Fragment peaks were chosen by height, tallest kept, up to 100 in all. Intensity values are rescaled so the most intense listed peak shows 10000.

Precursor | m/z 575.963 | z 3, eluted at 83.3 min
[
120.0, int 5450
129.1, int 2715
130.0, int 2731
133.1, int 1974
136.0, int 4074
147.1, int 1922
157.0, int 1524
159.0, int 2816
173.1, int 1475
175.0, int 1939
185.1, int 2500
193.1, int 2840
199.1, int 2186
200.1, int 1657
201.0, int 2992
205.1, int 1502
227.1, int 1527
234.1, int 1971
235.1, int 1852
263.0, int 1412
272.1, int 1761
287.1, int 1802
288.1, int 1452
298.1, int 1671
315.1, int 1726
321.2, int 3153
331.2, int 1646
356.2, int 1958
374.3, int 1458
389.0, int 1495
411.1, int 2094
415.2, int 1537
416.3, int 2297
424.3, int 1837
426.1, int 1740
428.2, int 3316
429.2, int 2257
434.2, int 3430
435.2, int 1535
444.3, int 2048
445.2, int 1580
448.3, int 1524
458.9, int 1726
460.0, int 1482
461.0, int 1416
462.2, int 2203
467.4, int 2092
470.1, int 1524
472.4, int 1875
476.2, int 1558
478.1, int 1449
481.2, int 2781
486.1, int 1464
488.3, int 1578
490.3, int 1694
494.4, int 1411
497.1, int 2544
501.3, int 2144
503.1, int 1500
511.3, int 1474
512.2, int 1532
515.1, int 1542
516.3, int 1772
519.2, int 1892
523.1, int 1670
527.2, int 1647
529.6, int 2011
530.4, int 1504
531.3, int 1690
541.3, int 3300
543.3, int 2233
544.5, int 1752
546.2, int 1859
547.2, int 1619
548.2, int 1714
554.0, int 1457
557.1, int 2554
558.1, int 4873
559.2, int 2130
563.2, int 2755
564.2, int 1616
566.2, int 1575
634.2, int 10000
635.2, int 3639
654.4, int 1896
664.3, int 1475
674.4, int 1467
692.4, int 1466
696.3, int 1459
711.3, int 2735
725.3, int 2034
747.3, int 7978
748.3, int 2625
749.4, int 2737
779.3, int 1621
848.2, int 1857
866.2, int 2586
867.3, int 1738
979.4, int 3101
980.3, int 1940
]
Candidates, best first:
* [Carbamidomethyl]-YKEWDSLLAELSSK (moderate, 65%)
* YKE[Carbamidomethyl]WDSLLAELSSK (very weak, 5%)
Observed mass: 1724.867 Da
Explained peaks, assuming the first: {"634.2": "y6", "747.3": "y7", "136.0": "imm. Y", "635.2": "y6 M+1", "434.2": "y4", "321.2": "y3 or a2", "979.4": "b7", "159.0": "imm. W", "563.2": "y5", "130.0": "y1-NH3", "748.3": "y7 M+1", "866.2": "b6", "234.1": "y2", "980.3": "b7 M+1", "175.0": "b2 2+", "147.1": "y1", "867.3": "b6 M+1", "490.3": "b7 2+", "779.3": "b5", "664.3": "b4", "374.3": "y7 2+", "478.1": "b3"}

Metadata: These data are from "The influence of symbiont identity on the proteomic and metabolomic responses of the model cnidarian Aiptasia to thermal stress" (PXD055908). Derived from Exaiptasia diaphana. Sample conditions: material: host tissue fraction (symbionts removed). Enzyme used for proteolysis: trypsin. Which instrument and fragmentation? Orbitrap Fusion Lumos and HCD. Low-resolution MS/MS; allow 0.5 m/z on fragment masses.